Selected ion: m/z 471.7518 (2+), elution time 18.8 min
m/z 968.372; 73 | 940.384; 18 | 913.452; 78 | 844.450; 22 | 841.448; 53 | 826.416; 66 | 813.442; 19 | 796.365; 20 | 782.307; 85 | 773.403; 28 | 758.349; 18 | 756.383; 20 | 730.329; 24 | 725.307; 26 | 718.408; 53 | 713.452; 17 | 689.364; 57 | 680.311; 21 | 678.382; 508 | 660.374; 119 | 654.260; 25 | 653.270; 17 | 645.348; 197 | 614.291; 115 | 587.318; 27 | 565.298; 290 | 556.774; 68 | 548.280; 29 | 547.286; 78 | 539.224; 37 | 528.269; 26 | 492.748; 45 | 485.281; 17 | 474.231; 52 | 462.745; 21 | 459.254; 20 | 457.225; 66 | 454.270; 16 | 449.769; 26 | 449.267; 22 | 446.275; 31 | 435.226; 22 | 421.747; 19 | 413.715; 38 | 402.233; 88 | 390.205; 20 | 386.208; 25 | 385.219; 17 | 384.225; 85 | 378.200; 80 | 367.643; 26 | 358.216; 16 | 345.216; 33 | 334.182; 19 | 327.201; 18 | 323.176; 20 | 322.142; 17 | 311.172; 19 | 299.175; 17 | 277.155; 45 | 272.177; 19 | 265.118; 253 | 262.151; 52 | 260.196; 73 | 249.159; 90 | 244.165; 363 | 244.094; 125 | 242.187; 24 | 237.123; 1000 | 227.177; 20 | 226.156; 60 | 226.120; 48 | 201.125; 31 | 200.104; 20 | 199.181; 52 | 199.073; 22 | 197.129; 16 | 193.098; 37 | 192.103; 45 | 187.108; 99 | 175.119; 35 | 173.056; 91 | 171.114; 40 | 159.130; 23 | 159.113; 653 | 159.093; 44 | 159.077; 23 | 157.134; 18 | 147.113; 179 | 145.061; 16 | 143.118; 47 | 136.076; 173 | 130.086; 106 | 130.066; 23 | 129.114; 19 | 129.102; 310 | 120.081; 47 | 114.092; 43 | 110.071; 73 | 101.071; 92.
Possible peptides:
1) TYLYGTPK (confident)
PTMs: none
Formula: C45H67N9O13
Calculated monoisotopic mass: 941.4858 Da
Share of listed intensity explained: 52%
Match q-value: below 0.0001
From protein: Putative auto-transporter adhesin head GIN domain-containing protein (Celly_1864, F0RCJ0)
Species: Cellulophaga lytica
Residues whose order the peaks leave open: none
Fragment matches: {"147.113": "y1", "244.165": "y2", "345.216": "y3", "402.233": "y4", "565.298": "y5", "678.382": "y6", "841.448": "y7", "265.118": "b2", "378.200": "b3", "129.102": "y1-H2O", "130.086": "y1-NH3", "226.156": "y2-H2O", "327.201": "y3-H2O", "384.225": "y4-H2O", "547.286": "y5-H2O", "660.374": "y6-H2O", "237.123": "a2", "462.745": "precursor-H2O(2+)", "159.077": "internal GT", "249.159": "internal YL-CO", "277.155": "internal YL", "322.142": "internal YGT", "435.226": "internal LYGT", "136.076": "Imm-Y"}

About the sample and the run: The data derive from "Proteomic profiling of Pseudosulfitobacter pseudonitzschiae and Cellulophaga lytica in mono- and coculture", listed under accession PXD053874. The study's record names Cellulophaga lytica and Pseudosulfitobacter pseudonitzschiae. The peptides result from digestion with trypsin. Instrument and fragmentation method: Orbitrap Exploris 480, HCD.